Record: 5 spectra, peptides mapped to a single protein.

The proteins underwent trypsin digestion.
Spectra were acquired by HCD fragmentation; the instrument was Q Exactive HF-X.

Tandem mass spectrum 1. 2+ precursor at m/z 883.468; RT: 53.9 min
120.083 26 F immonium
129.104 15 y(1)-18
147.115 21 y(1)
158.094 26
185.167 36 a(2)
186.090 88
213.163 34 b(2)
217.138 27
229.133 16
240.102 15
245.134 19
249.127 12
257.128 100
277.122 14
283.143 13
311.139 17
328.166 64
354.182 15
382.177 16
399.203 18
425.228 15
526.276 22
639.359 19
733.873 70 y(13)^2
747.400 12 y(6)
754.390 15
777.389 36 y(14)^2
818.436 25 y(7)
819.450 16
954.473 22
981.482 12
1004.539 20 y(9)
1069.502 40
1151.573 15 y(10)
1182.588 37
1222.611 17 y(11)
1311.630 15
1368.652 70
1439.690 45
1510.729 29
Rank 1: IVSPFAM[Oxidation]SVATQLEEK
Posterior probability: 99%

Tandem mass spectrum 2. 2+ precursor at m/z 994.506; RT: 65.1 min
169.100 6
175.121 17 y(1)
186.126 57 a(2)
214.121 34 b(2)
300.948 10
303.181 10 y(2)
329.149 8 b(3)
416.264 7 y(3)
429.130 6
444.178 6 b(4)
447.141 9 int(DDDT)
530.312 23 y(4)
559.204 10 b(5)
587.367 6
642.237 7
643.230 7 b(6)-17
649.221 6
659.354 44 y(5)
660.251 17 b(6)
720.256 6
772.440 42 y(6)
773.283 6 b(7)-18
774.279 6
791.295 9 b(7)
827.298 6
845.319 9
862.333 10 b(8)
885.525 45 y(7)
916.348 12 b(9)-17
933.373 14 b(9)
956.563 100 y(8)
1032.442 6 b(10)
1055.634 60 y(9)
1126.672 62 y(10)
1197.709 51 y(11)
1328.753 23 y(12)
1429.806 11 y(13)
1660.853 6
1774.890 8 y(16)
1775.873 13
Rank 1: NVDDDTMAAVALIENLQR
Posterior probability: 99%

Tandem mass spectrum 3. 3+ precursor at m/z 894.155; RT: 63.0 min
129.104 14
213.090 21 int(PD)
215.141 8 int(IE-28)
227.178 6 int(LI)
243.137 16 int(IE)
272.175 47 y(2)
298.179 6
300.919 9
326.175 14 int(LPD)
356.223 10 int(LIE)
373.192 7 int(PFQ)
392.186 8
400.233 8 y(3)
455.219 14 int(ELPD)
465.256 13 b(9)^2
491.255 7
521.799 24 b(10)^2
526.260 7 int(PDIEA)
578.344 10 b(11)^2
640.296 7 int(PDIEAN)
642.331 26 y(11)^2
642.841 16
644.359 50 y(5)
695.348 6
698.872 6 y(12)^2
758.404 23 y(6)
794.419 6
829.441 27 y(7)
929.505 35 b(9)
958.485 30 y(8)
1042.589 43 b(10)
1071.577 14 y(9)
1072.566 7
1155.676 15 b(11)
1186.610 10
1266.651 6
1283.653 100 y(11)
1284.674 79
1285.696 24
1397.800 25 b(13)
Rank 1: KVTDGESIVLIELPDIEANPFQPR
Posterior probability: 99%

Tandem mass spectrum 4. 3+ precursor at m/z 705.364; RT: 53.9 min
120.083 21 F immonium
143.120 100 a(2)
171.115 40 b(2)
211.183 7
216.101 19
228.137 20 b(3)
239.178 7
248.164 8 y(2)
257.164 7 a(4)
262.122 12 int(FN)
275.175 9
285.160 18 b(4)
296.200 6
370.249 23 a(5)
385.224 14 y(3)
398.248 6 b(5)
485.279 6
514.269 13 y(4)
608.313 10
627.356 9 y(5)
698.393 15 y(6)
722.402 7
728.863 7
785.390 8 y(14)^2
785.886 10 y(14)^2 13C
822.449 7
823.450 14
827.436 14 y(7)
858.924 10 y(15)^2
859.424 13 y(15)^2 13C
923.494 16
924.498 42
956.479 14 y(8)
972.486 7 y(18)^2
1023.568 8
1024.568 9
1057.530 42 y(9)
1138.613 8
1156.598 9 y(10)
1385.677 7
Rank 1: GLGGLFNANNVTEEALEHTK
Posterior probability: 99%
Probably co-isolated: GITNVTTIFADGAK/2 at m/z 704.39, with y(3) 275.175, b(5) 485.279, y(6) 608.313, y(8) 822.449, y(9) 923.494

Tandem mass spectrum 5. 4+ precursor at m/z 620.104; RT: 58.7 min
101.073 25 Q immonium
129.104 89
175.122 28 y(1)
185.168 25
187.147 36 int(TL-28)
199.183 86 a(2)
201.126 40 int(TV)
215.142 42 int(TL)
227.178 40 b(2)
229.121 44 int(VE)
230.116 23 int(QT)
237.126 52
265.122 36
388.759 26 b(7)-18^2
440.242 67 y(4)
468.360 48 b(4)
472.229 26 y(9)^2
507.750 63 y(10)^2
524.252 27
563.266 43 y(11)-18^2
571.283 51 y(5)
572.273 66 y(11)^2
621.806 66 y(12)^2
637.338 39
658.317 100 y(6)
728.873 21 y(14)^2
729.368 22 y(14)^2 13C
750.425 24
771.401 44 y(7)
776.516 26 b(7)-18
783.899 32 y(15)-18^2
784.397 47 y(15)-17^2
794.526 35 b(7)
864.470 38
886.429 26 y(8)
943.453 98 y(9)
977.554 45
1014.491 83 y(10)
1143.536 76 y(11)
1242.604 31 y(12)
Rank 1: LLKLPQTVQTLVEAGDLSMGHAR
Posterior probability: 99%

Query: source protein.
ParB/RepB/Spo0J family partition protein (KII88_02680, A0AB35FYL5, Leuconostoc gelidum).

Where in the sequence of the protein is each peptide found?
GLGGLFNANNVTEEALEHTK (11-30), KVTDGESIVLIELPDIEANPFQPR (35-58), NVDDDTMAAVALIENLQR (117-134), LLKLPQTVQTLVEAGDLSMGHAR (177-199), IVSPFAMSVATQLEEK (245-260).

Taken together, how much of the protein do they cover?
101 of the 299 residues, or 34%.